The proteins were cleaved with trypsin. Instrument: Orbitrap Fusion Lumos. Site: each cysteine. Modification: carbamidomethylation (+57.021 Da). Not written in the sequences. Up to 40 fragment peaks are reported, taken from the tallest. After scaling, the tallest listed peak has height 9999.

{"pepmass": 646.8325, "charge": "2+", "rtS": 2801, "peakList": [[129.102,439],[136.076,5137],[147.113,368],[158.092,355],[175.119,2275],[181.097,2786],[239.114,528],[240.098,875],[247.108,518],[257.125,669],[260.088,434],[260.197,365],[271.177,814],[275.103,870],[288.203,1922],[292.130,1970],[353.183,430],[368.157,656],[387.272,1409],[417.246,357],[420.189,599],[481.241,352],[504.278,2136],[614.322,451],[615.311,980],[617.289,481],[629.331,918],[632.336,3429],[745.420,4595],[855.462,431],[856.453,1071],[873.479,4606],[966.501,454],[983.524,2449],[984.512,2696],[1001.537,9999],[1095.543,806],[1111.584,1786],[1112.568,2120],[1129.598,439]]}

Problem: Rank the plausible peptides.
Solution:
1. YQQQLQSEIR (very high, 99%)

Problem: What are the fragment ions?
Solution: 175.12 y(1) +R | 288.20 y(2) +I | 417.25 y(3) +E | 504.28 y(4) +S | 632.34 y(5) +Q | 745.42 y(6) +L | 873.48 y(7) +Q | 1001.54 y(8) +Q | 1129.60 y(9) +Q | 292.13 b(2) +YQ | 420.19 b(3) +Q | 158.09 y(1)-NH3 | 271.18 y(2)-NH3 | 614.32 y(5)-H2O | 615.31 y(5)-NH3 | 855.46 y(7)-H2O | 856.45 y(7)-NH3 | 983.52 y(8)-H2O | 984.51 y(8)-NH3 | 1111.58 y(9)-H2O | 1112.57 y(9)-NH3 | 275.10 b(2)-NH3 | 257.13 int. QQ | 136.08 imm(Y)

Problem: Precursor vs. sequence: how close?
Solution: Taking 646.8333 as the calculated m/z, the error equals -1.2 ppm.